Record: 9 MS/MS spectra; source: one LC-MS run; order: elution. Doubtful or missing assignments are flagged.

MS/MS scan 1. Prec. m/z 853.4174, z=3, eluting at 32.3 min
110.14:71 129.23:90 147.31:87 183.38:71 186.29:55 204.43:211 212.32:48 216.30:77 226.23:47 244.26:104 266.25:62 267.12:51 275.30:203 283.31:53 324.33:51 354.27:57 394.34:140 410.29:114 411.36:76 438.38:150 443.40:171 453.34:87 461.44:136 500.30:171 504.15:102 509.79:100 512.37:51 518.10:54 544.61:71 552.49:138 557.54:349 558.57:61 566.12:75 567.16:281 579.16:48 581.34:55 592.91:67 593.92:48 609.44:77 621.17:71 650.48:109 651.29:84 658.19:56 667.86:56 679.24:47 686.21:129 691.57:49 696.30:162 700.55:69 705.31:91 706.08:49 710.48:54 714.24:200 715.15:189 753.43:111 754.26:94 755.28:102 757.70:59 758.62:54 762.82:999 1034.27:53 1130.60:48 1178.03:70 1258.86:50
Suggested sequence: NEGHEEKPLPPAQSQTQEGGPAAGK picked at isotope +1 (0.80); NEGHEEKPLPPAQ[+0.9840]SQTQEGGPAAGK (0.10)
Deamidation and a 13C precursor both add about 1 Da.
Annotated peaks, taking the likeliest candidate:
110.14 71 immonium H
129.23 90 y1-H2O
147.31 87 y1
183.38 71 n/a
186.29 55 y2-H2O
204.43 211 y2
212.32 48 n/a
216.30 77 a2
226.23 47 b2-H2O
244.26 104 b2
266.25 62 n/a
267.12 51 n/a
275.30 203 y3
283.31 53 b3-H2O
324.33 51 n/a
354.27 57 n/a
394.34 140 n/a
410.29 114 a4
411.36 76 n/a
438.38 150 b4
443.40 171 y5
453.34 87 n/a
461.44 136 b8²⁺
500.30 171 y6
504.15 102 n/a
509.79 100 n/a
512.37 51 n/a
518.10 54 b9²⁺
544.61 71 n/a
552.49 138 n/a
557.54 349 y7
558.57 61 y7 isotope
566.12 75 y12²⁺
567.16 281 b5
579.16 48 n/a
581.34 55 n/a
592.91 67 n/a
593.92 48 n/a
609.44 77 n/a
621.17 71 n/a
650.48 109 b12²⁺
651.29 84 n/a
658.19 56 n/a
667.86 56 n/a
679.24 47 n/a
686.21 129 n/a
691.57 49 n/a
696.30 162 b6
700.55 69 n/a
705.31 91 n/a
706.08 49 n/a
710.48 54 n/a
714.24 200 y15²⁺
715.15 189 n/a
753.43 111 y22³⁺ or y16-H2O²⁺
754.26 94 n/a
755.28 102 n/a
757.70 59 n/a
758.62 54 n/a
762.82 999 y16²⁺
1034.27 53 n/a
1130.60 48 y12
1178.03 70 n/a
1258.86 50 y13

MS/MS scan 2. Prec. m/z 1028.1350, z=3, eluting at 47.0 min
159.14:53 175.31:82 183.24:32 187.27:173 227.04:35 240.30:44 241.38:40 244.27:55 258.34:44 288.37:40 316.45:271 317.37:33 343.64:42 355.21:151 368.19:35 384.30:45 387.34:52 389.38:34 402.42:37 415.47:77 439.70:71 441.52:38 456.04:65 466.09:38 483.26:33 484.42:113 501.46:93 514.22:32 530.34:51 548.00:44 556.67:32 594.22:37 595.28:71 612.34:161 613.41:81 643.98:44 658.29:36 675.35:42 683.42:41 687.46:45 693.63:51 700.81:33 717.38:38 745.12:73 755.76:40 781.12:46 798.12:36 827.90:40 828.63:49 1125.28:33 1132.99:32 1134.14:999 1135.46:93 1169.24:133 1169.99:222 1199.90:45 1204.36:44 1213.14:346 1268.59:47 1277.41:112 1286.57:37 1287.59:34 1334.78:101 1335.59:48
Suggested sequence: GEEVDQSAPEQ[+0.9840]EQPATVSHEEEQASTIR (0.45); GEEVDQSAPEQEQ[+0.9840]PATVSHEEEQASTIR (0.45)
The site of the modification is ambiguous.
Annotated peaks, taking the likeliest candidate:
159.14 53 n/a
175.31 82 y1
183.24 32 n/a
187.27 173 b2
227.04 35 n/a
240.30 44 n/a
241.38 40 n/a
244.27 55 n/a
258.34 44 n/a
288.37 40 n/a
316.45 271 b3
317.37 33 n/a
343.64 42 n/a
355.21 151 n/a
368.19 35 n/a
384.30 45 n/a
387.34 52 n/a
389.38 34 y3
402.42 37 n/a
415.47 77 b4
439.70 71 n/a
441.52 38 n/a
456.04 65 n/a
466.09 38 n/a
483.26 33 n/a
484.42 113 n/a
501.46 93 n/a
514.22 32 n/a
530.34 51 b5
548.00 44 n/a
556.67 32 n/a
594.22 37 n/a
595.28 71 n/a
612.34 161 n/a
613.41 81 n/a
643.98 44 y11²⁺
658.29 36 b6
675.35 42 n/a
683.42 41 n/a
687.46 45 n/a
693.63 51 y12²⁺
700.81 33 n/a
717.38 38 n/a
745.12 73 n/a
755.76 40 n/a
781.12 46 n/a
798.12 36 n/a
827.90 40 n/a
828.63 49 n/a
1125.28 33 n/a
1132.99 32 n/a
1134.14 999 y20²⁺
1135.46 93 n/a
1169.24 133 n/a
1169.99 222 y21²⁺
1199.90 45 y10
1204.36 44 n/a
1213.14 346 y22²⁺
1268.59 47 n/a
1277.41 112 y23²⁺
1286.57 37 n/a
1287.59 34 n/a
1334.78 101 y24²⁺
1335.59 48 n/a

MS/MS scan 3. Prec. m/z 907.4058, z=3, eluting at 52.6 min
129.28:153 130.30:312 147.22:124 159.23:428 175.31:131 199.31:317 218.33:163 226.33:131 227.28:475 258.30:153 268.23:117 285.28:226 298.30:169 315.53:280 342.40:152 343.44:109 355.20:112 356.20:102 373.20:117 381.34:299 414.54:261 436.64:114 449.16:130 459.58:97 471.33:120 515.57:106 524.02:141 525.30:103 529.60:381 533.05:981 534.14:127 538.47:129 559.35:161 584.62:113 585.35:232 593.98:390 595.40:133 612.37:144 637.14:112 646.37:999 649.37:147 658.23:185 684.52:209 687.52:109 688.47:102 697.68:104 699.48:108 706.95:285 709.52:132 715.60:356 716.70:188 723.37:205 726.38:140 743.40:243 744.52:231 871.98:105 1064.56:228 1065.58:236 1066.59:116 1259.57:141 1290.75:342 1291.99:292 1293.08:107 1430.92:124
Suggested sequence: QREPTMQ[+0.9840]WQEDPEPEDENVYAK (0.40); QREPTMQWQEDPEPEDENVYAK picked at isotope +1 (0.40); QREPTMQWQ[+0.9840]EDPEPEDENVYAK (0.05)
Annotated peaks, taking the likeliest candidate:
129.28 153 y1-H2O
130.30 312 n/a
147.22 124 y1
159.23 428 immonium W
175.31 131 n/a
199.31 317 n/a
218.33 163 y2
226.33 131 n/a
227.28 475 n/a
258.30 153 n/a
268.23 117 b2-NH3
285.28 226 b2
298.30 169 n/a
315.53 280 n/a
342.40 152 n/a
343.44 109 n/a
355.20 112 n/a
356.20 102 n/a
373.20 117 n/a
381.34 299 y3
414.54 261 n/a
436.64 114 n/a
449.16 130 n/a
459.58 97 n/a
471.33 120 n/a
515.57 106 n/a
524.02 141 n/a
525.30 103 n/a
529.60 381 b8²⁺
533.05 981 y9²⁺
534.14 127 n/a
538.47 129 n/a
559.35 161 n/a
584.62 113 n/a
585.35 232 n/a
593.98 390 b9²⁺
595.40 133 b5-NH3
612.37 144 b5
637.14 112 n/a
646.37 999 n/a
649.37 147 n/a
658.23 185 n/a
684.52 209 n/a
687.52 109 n/a
688.47 102 n/a
697.68 104 n/a
699.48 108 n/a
706.95 285 b11-H2O²⁺
709.52 132 n/a
715.60 356 b11²⁺
716.70 188 n/a
723.37 205 y6
726.38 140 b6-NH3
743.40 243 b6
744.52 231 n/a
871.98 105 n/a
1064.56 228 y9
1065.58 236 n/a
1066.59 116 n/a
1259.57 141 n/a
1290.75 342 y11
1291.99 292 n/a
1293.08 107 n/a
1430.92 124 n/a

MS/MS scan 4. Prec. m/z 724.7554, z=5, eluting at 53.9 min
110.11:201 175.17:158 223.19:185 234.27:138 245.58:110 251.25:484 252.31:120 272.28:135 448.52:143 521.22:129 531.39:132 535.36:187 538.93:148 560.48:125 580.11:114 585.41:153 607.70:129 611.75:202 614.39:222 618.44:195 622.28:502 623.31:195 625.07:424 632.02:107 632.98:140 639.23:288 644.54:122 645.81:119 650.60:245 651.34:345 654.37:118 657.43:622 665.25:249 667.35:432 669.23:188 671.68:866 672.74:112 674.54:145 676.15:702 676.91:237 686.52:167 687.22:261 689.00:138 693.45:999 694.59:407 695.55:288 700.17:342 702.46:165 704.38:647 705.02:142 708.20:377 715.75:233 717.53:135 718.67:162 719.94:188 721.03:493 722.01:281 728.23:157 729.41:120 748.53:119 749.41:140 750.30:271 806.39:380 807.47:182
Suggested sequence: LHTFESHKDEIFQVHWSPHNETILASSGTDR picked at isotope +1 (0.80); LHTFESHKDEIFQ[+0.9840]VHWSPHNETILASSGTDR (0.05)
Annotated peaks, taking the likeliest candidate:
110.11 201 immonium H
175.17 158 y1
223.19 185 a2
234.27 138 n/a
245.58 110 n/a
251.25 484 b2
252.31 120 n/a
272.28 135 n/a
448.52 143 n/a
521.22 129 n/a
531.39 132 n/a
535.36 187 y5
538.93 148 n/a
560.48 125 n/a
580.11 114 n/a
585.41 153 n/a
607.70 129 n/a
611.75 202 n/a
614.39 222 n/a
618.44 195 n/a
622.28 502 y6
623.31 195 y6 isotope
625.07 424 n/a
632.02 107 n/a
632.98 140 n/a
639.23 288 n/a
644.54 122 n/a
645.81 119 n/a
650.60 245 n/a
651.34 345 n/a
654.37 118 n/a
657.43 622 n/a
665.25 249 n/a
667.35 432 n/a
669.23 188 n/a
671.68 866 n/a
672.74 112 n/a
674.54 145 n/a
676.15 702 n/a
676.91 237 n/a
686.52 167 n/a
687.22 261 n/a
689.00 138 n/a
693.45 999 y7
694.59 407 y7 isotope
695.55 288 n/a
700.17 342 n/a
702.46 165 n/a
704.38 647 n/a
705.02 142 n/a
708.20 377 b17³⁺
715.75 233 n/a
717.53 135 n/a
718.67 162 n/a
719.94 188 n/a
721.03 493 precursor-H2O⁵⁺
722.01 281 n/a
728.23 157 n/a
729.41 120 n/a
748.53 119 n/a
749.41 140 n/a
750.30 271 n/a
806.39 380 y8
807.47 182 y8 isotope

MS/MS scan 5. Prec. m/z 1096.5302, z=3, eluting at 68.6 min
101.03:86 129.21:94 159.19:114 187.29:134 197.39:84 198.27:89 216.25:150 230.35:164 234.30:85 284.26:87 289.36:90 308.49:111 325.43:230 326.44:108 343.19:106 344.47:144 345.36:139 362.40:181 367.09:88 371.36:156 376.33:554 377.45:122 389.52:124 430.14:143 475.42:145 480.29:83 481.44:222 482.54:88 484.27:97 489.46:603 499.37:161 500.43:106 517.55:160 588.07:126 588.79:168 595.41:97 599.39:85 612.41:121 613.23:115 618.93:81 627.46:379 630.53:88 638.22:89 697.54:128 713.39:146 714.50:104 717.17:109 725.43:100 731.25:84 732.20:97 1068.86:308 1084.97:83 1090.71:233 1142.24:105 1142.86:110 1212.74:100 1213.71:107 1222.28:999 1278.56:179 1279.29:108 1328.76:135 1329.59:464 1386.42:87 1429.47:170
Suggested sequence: LNDHFPLVVWQTGSGTQTNM[+15.9949]N[+0.9840]VNEVISNR (0.15); LNDHFPLVVWQTGSGTQTN[+0.9840]M[+15.9949]NVNEVISNR (0.15); LNDHFPLVVWQTGSGTQTNM[+15.9949]NVN[+0.9840]EVISNR (0.10); LNDHFPLVVWQTGSGTQ[+0.9840]TNM[+15.9949]NVNEVISNR (0.10)
The site of the modification is ambiguous.
Annotated peaks, taking the likeliest candidate:
101.03 86 n/a
129.21 94 n/a
159.19 114 immonium W
187.29 134 n/a
197.39 84 n/a
198.27 89 n/a
216.25 150 n/a
230.35 164 n/a
234.30 85 n/a
284.26 87 n/a
289.36 90 y2
308.49 111 n/a
325.43 230 n/a
326.44 108 n/a
343.19 106 b3
344.47 144 n/a
345.36 139 n/a
362.40 181 n/a
367.09 88 n/a
371.36 156 n/a
376.33 554 y3
377.45 122 y3 isotope
389.52 124 n/a
430.14 143 n/a
475.42 145 n/a
480.29 83 b4
481.44 222 n/a
482.54 88 n/a
484.27 97 n/a
489.46 603 y4
499.37 161 n/a
500.43 106 n/a
517.55 160 n/a
588.07 126 n/a
588.79 168 n/a
595.41 97 n/a
599.39 85 a5
612.41 121 n/a
613.23 115 n/a
618.93 81 n/a
627.46 379 b5
630.53 88 n/a
638.22 89 n/a
697.54 128 n/a
713.39 146 n/a
714.50 104 n/a
717.17 109 n/a
725.43 100 n/a
731.25 84 n/a
732.20 97 n/a
1068.86 308 n/a
1084.97 83 n/a
1090.71 233 precursor-H2O³⁺
1142.24 105 n/a
1142.86 110 n/a
1212.74 100 n/a
1213.71 107 n/a
1222.28 999 n/a
1278.56 179 n/a
1279.29 108 n/a
1328.76 135 n/a
1329.59 464 n/a
1386.42 87 n/a
1429.47 170 n/a

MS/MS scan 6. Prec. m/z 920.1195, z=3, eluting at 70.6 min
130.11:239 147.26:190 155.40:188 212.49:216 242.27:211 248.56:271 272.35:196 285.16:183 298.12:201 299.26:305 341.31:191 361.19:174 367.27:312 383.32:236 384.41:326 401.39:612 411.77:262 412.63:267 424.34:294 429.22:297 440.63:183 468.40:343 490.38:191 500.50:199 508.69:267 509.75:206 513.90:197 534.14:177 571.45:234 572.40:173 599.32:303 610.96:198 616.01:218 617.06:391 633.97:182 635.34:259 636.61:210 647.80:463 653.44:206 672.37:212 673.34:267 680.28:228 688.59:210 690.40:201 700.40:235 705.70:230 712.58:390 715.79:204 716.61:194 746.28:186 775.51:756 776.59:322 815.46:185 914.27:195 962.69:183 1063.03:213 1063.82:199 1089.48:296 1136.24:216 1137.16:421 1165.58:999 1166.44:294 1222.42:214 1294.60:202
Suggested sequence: GNSGLGFSIAGGTDN[+0.9840]PHIGDDPGIFITK (0.65); GNSGLGFSIAGGTDNPHIGDDPGIFITK picked at isotope +1 (0.05)
Deamidation and a 13C precursor both add about 1 Da.
Annotated peaks, taking the likeliest candidate:
130.11 239 n/a
147.26 190 y1
155.40 188 n/a
212.49 216 n/a
242.27 211 b3-NH3
248.56 271 y2
272.35 196 n/a
285.16 183 n/a
298.12 201 n/a
299.26 305 b4-NH3
341.31 191 n/a
361.19 174 n/a
367.27 312 n/a
383.32 236 n/a
384.41 326 n/a
401.39 612 a5
411.77 262 n/a
412.63 267 n/a
424.34 294 n/a
429.22 297 b5
440.63 183 n/a
468.40 343 b6-H2O
490.38 191 y4-H2O
500.50 199 n/a
508.69 267 y4
509.75 206 n/a
513.90 197 n/a
534.14 177 n/a
571.45 234 n/a
572.40 173 n/a
599.32 303 n/a
610.96 198 n/a
616.01 218 n/a
617.06 391 n/a
633.97 182 n/a
635.34 259 n/a
636.61 210 n/a
647.80 463 n/a
653.44 206 n/a
672.37 212 n/a
673.34 267 n/a
680.28 228 n/a
688.59 210 n/a
690.40 201 n/a
700.40 235 n/a
705.70 230 y13²⁺
712.58 390 n/a
715.79 204 n/a
716.61 194 n/a
746.28 186 n/a
775.51 756 y7
776.59 322 y7 isotope
815.46 185 y24³⁺ or b9-H2O
914.27 195 n/a
962.69 183 n/a
1063.03 213 n/a
1063.82 199 n/a
1089.48 296 n/a
1136.24 216 n/a
1137.16 421 y22²⁺
1165.58 999 y23²⁺
1166.44 294 n/a
1222.42 214 y24²⁺
1294.60 202 y26²⁺

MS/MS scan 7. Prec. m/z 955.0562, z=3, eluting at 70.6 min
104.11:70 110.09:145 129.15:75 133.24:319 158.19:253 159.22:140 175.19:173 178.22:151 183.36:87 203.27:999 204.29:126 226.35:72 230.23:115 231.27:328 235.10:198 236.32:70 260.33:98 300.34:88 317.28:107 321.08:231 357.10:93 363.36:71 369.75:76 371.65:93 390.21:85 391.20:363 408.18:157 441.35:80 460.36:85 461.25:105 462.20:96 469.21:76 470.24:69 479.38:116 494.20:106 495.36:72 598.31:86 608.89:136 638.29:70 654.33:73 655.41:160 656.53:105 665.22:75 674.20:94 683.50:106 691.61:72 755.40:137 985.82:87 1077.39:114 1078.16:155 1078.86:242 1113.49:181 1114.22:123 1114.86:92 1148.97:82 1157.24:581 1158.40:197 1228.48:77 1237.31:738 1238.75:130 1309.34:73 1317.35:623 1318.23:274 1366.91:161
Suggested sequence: MVC[+57.0215]C[+57.0215]SAWSEDHPIC[+57.0215]N[+0.9840]LFTC[+57.0215]GFDR (0.75)
Annotated peaks:
104.11 70 n/a
110.09 145 immonium H
129.15 75 n/a
133.24 319 n/a
158.19 253 y1-NH3
159.22 140 n/a
175.19 173 y1
178.22 151 n/a
183.36 87 n/a
203.27 999 a2
204.29 126 n/a
226.35 72 n/a
230.23 115 n/a
231.27 328 b2
235.10 198 n/a
236.32 70 n/a
260.33 98 n/a
300.34 88 n/a
317.28 107 n/a
321.08 231 n/a
357.10 93 n/a
363.36 71 a3
369.75 76 n/a
371.65 93 n/a
390.21 85 n/a
391.20 363 b3
408.18 157 n/a
441.35 80 n/a
460.36 85 n/a
461.25 105 n/a
462.20 96 n/a
469.21 76 n/a
470.24 69 n/a
479.38 116 n/a
494.20 106 y4
495.36 72 n/a
598.31 86 n/a
608.89 136 n/a
638.29 70 b5
654.33 73 y5
655.41 160 n/a
656.53 105 n/a
665.22 75 n/a
674.20 94 n/a
683.50 106 n/a
691.61 72 n/a
755.40 137 y6
985.82 87 n/a
1077.39 114 n/a
1078.16 155 y17²⁺
1078.86 242 n/a
1113.49 181 y18²⁺ or y9-NH3
1114.22 123 n/a
1114.86 92 n/a
1148.97 82 n/a
1157.24 581 y19²⁺
1158.40 197 n/a
1228.48 77 n/a
1237.31 738 y20²⁺
1238.75 130 n/a
1309.34 73 n/a
1317.35 623 y21²⁺
1318.23 274 n/a
1366.91 161 y22²⁺

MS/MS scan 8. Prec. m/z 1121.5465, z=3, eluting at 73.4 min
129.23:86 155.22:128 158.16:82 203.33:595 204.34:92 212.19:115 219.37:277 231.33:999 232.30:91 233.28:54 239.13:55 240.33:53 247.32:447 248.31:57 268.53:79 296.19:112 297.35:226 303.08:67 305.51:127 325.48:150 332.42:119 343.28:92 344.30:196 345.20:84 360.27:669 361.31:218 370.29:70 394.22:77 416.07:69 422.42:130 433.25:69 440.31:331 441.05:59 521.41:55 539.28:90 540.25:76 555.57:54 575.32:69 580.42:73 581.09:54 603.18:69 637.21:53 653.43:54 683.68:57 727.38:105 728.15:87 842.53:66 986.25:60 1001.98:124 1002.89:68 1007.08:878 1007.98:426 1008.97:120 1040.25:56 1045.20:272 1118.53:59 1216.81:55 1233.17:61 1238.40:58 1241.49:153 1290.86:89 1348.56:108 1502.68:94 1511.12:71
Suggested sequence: MVIPGGIDVNTYLQKPSQGM[+15.9949]TSADDFFQGTK picked at isotope +1 (0.70); MVIPGGIDVN[+0.9840]TYLQKPSQGM[+15.9949]TSADDFFQGTK (0.10); MVIPGGIDVNTYLQ[+0.9840]KPSQGM[+15.9949]TSADDFFQGTK (0.05)
Annotated peaks, taking the likeliest candidate:
129.23 86 y1-H2O
155.22 128 n/a
158.16 82 n/a
203.33 595 a2
204.34 92 n/a
212.19 115 n/a
219.37 277 n/a
231.33 999 b2
232.30 91 n/a
233.28 54 n/a
239.13 55 n/a
240.33 53 n/a
247.32 447 n/a
248.31 57 n/a
268.53 79 n/a
296.19 112 n/a
297.35 226 n/a
303.08 67 n/a
305.51 127 y3
325.48 150 n/a
332.42 119 n/a
343.28 92 n/a
344.30 196 b3
345.20 84 n/a
360.27 669 n/a
361.31 218 n/a
370.29 70 n/a
394.22 77 n/a
416.07 69 n/a
422.42 130 n/a
433.25 69 y4
440.31 331 n/a
441.05 59 n/a
521.41 55 n/a
539.28 90 n/a
540.25 76 n/a
555.57 54 b6
575.32 69 n/a
580.42 73 y5
581.09 54 n/a
603.18 69 n/a
637.21 53 n/a
653.43 54 n/a
683.68 57 n/a
727.38 105 y6
728.15 87 n/a
842.53 66 y7
986.25 60 y18-H2O²⁺
1001.98 124 n/a
1002.89 68 n/a
1007.08 878 y28³⁺
1007.98 426 n/a
1008.97 120 n/a
1040.25 56 n/a
1045.20 272 n/a
1118.53 59 n/a
1216.81 55 y11
1233.17 61 n/a
1238.40 58 n/a
1241.49 153 n/a
1290.86 89 n/a
1348.56 108 n/a
1502.68 94 n/a
1511.12 71 n/a

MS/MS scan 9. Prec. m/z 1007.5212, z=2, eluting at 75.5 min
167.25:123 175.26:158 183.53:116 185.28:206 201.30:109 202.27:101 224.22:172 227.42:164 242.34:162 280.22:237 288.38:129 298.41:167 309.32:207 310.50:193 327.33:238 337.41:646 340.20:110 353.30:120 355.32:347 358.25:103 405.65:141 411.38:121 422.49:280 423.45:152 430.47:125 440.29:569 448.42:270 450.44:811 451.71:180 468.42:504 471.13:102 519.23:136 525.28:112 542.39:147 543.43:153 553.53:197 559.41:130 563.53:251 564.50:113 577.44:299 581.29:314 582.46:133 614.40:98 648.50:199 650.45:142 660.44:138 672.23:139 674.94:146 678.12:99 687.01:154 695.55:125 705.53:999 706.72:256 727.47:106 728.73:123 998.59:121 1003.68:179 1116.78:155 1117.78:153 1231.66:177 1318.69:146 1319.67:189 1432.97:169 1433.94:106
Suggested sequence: IGPSILNSDLANLGAEC[+57.0215]LR picked at isotope +1 (0.60); IGPSILN[+0.9840]SDLANLGAEC[+57.0215]LR (0.25)
Annotated peaks, taking the likeliest candidate:
167.25 123 n/a
175.26 158 y1
183.53 116 n/a
185.28 206 n/a
201.30 109 n/a
202.27 101 n/a
224.22 172 n/a
227.42 164 n/a
242.34 162 n/a
280.22 237 n/a
288.38 129 y2
298.41 167 n/a
309.32 207 n/a
310.50 193 n/a
327.33 238 a4
337.41 646 b4-H2O
340.20 110 n/a
353.30 120 n/a
355.32 347 b4
358.25 103 n/a
405.65 141 n/a
411.38 121 n/a
422.49 280 n/a
423.45 152 n/a
430.47 125 y3-H2O
440.29 569 n/a
448.42 270 y3
450.44 811 b5-H2O
451.71 180 n/a
468.42 504 b5
471.13 102 n/a
519.23 136 n/a
525.28 112 n/a
542.39 147 n/a
543.43 153 n/a
553.53 197 a6
559.41 130 n/a
563.53 251 b6-H2O
564.50 113 b6-H2O isotope
577.44 299 y4
581.29 314 n/a
582.46 133 n/a
614.40 98 n/a
648.50 199 y5
650.45 142 n/a
660.44 138 n/a
672.23 139 n/a
674.94 146 n/a
678.12 99 n/a
687.01 154 n/a
695.55 125 b7
705.53 999 y6
706.72 256 y6 isotope
727.47 106 n/a
728.73 123 n/a
998.59 121 n/a
1003.68 179 y9
1116.78 155 y10
1117.78 153 n/a
1231.66 177 y11
1318.69 146 y12
1319.67 189 n/a
1432.97 169 y13
1433.94 106 y13 isotope

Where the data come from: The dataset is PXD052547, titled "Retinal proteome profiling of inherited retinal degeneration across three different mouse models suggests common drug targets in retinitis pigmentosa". Biological source: Mus musculus. The study profiles the retinal proteome of three inherited retinal degeneration mouse models (rd10, RhoP23H/WT and Rpe65 knockout) against age- and sex-matched wild-type mice to find shared disease pathways and drug targets in retinitis pigmentosa. Cohorts were raised at two institutions and measured in three facilities with data-dependent or data-independent acquisition. The runs here are P23H heterozygous retinas from one data-dependent acquisition cohort. Experimental condition: material: retina; genotype: RhoP23H/WT heterozygous; health: retinitis pigmentosa model (autosomal dominant). The digestion used trypsin. Measured on Orbitrap Fusion Lumos (HCD). Expect fragment mass errors of up to 0.5 m/z.